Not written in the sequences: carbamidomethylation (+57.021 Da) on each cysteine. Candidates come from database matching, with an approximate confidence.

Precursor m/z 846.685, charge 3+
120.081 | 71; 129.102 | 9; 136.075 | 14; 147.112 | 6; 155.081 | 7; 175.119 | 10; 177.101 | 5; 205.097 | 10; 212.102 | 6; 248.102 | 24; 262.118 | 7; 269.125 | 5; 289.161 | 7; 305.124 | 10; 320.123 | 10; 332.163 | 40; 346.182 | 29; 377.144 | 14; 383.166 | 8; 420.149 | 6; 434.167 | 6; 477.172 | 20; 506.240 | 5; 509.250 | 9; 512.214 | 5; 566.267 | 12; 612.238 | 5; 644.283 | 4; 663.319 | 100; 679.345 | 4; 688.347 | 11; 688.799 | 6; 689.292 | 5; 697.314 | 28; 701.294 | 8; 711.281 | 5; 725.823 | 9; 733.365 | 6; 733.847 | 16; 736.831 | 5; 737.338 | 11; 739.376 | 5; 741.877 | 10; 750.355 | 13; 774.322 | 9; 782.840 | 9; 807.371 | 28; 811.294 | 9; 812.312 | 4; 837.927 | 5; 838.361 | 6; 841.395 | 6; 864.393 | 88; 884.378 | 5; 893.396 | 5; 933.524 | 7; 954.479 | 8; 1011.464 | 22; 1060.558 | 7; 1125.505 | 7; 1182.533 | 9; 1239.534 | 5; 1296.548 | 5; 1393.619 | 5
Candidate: [+43.0058]-GFGDGYNGYGGGPGGGNFGGSPGYGGGR
Estimated probability: 0.99
Other possibilities: -
Modifications: carbamylation on the N-terminus; Formula: C109H144N34O38; Theoretical neutral mass: 2537.0381 Da; Protein: Heterogeneous nuclear ribonucleoproteins A2/B1 (HNRNPA2B1, P22626); Location: 239-266; Species: Homo sapiens; Residues whose order the peaks leave open: G1-F2, Y6-G8, P13-G14
Peak identities:
120.081 | 71 <imm F>; 129.102 | 9 <?>; 136.075 | 14 <imm Y>; 147.112 | 6 <?>; 155.081 | 7 <internal GP>; 175.119 | 10 <y1>; 177.101 | 5 <internal FG-CO>; 205.097 | 10 <internal FG>; 212.102 | 6 <internal GGP>; 248.102 | 24 <b2>; 262.118 | 7 <internal NF>; 269.125 | 5 <internal GGGP>; 289.161 | 7 <y3>; 305.124 | 10 <b3>; 320.123 | 10 <internal FGD>; 332.163 | 40 <y7++>; 346.182 | 29 <y4>; 377.144 | 14 <internal FGDG>; 383.166 | 8 <internal PGGGN>; 420.149 | 6 <b4>; 434.167 | 6 <?>; 477.172 | 20 <b5>; 506.240 | 5 <y11++>; 509.250 | 9 <y5>; 512.214 | 5 <?>; 566.267 | 12 <y6>; 612.238 | 5 <?>; 644.283 | 4 <?>; 663.319 | 100 <y7>; 679.345 | 4 <?>; 688.347 | 11 <?>; 688.799 | 6 <y16-NH3++>; 689.292 | 5 <?>; 697.314 | 28 <y16++>; 701.294 | 8 <?>; 711.281 | 5 <?>; 725.823 | 9 <y17++>; 733.365 | 6 <?>; 733.847 | 16 <?>; 736.831 | 5 <?>; 737.338 | 11 <?>; 739.376 | 5 <?>; 741.877 | 10 <?>; 750.355 | 13 <y8>; 774.322 | 9 <?>; 782.840 | 9 <y19++>; 807.371 | 28 <y9>; 811.294 | 9 <b8>; 812.312 | 4 <?>; 837.927 | 5 <?>; 838.361 | 6 <?>; 841.395 | 6 <?>; 864.393 | 88 <y10>; 884.378 | 5 <y21-NH3++>; 893.396 | 5 <?>; 933.524 | 7 <?>; 954.479 | 8 <?>; 1011.464 | 22 <y11>; 1060.558 | 7 <?>; 1125.505 | 7 <y12>; 1182.533 | 9 <y13>; 1239.534 | 5 <y14>; 1296.548 | 5 <?>; 1393.619 | 5 <y16>

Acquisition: The sample comes from Homo sapiens. Sample conditions: material: cell line; strain: 59M. Digestion was done with trypsin. The technique used to fragment the peptides was HCD.